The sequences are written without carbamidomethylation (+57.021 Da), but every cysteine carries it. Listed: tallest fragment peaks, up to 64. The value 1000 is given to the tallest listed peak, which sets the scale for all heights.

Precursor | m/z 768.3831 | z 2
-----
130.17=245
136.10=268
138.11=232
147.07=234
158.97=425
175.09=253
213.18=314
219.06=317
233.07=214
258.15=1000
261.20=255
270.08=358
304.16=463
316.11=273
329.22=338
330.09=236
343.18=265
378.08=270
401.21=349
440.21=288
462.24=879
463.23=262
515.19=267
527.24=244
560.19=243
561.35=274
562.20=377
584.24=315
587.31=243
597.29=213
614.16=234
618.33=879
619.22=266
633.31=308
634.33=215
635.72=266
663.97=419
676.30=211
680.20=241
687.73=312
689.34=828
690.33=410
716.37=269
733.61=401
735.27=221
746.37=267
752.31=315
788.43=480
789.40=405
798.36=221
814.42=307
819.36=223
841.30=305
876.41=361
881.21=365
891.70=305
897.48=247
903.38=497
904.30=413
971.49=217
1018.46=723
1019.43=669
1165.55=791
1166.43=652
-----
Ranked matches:
- TGVLFDDVAGVDEAK [confident]
Explained intensity: 41%; Bond coverage: 11 of 14; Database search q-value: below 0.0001
Explained peaks: 130.17: y1-NH3, 147.07: y1, 158.97: b2, 258.15: b3, 343.18: a4, 462.24: y4, 463.23: y4 13C, 561.35: y5, 618.33: y6, 619.22: y6 13C, 633.31: b6, 689.34: y7, 690.33: y7 13C, 788.43: y8, 903.38: y9, 1018.46: y10, 1165.55: y11, 1166.43: y11 13C

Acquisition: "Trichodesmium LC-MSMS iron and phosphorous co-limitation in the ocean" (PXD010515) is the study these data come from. This one is from Trichodesmium erythraeum IMS101. Sample details: strain: IMS101. The protease here was trypsin. The data come from Orbitrap Fusion. The fragment scans are low resolution (about ±0.5 m/z).